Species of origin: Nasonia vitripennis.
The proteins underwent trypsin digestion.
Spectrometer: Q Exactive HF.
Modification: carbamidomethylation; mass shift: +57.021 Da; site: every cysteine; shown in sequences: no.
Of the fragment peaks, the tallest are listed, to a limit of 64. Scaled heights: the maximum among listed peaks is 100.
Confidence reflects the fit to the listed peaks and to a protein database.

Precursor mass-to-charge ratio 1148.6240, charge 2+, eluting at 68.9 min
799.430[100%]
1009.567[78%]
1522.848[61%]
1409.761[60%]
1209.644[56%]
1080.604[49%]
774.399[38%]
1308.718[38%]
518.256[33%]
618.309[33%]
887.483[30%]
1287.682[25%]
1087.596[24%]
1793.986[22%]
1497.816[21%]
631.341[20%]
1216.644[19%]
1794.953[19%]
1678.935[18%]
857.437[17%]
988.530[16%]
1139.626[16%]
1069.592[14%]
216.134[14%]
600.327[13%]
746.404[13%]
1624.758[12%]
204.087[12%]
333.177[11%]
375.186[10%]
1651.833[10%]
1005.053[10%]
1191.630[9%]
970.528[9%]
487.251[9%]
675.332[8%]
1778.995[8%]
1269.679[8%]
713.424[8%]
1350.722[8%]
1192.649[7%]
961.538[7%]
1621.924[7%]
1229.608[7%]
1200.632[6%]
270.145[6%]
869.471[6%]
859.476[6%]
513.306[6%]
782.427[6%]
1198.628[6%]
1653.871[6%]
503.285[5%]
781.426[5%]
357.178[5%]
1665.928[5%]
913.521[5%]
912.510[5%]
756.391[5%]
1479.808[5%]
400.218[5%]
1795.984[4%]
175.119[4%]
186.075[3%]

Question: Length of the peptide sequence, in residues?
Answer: Residue count: 23.

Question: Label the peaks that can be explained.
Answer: 333.177 is y3 +GEK, 518.256 is y5 +GQ, 631.341 is y6 +L, 799.430 is y8 +PA, 912.510 is y9 +L, 1009.567 is y10 +P, 1080.604 is y11 +A, 1209.644 is y12 +E, 1308.718 is y13 +V, 1409.761 is y14 +T, 1522.848 is y15 +L, 1621.924 is y16 +V, 1678.935 is y17 +G, 1793.986 is y18 +D, 961.538 is y19++ +K, 1005.053 is y20++ +S, 375.186 is b4, 503.285 is b5 +K, 618.309 is b6 +D, 675.332 is b7 +G, 774.399 is b8 +V, 887.483 is b9 +L, 988.530 is b10 +T, 1087.596 is b11 +V, 1216.644 is b12 +E, 1287.682 is b13 +A, 1497.816 is b15 +PL, 1665.928 is b17 +PA, 1778.995 is b18 +L, 781.426 is y8-H2O, 1191.630 is y12-H2O, 270.145 is b3-H2O, 357.178 is b4-H2O, 756.391 is b8-H2O, 869.471 is b9-H2O, 970.528 is b10-H2O, 1069.592 is b11-H2O, 1198.628 is b12-H2O, 1269.679 is b13-H2O, 1479.808 is b15-H2O, 746.404 is a8, 1139.626 is precursor-H2O++, 216.134 is internal-SK, 400.218 is internal-KDGV, 913.521 is y9 M+1

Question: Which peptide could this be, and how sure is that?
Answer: SSLSKDGVLTVEAPLPALGQGEK [high]

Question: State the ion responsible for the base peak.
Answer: The ion y8 accounts for m/z 799.430: the last 8 residues (PALGQGEK), charge 1+.

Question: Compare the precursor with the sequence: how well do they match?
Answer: By calculation the m/z is 1148.6234, which means an error of +0.5 ppm.

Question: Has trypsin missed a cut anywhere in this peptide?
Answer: 1, namely after K5.

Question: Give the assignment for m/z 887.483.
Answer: mz=887.483; ion=b9; description=the first 9 residues (SSLSKDGVL), charge 1+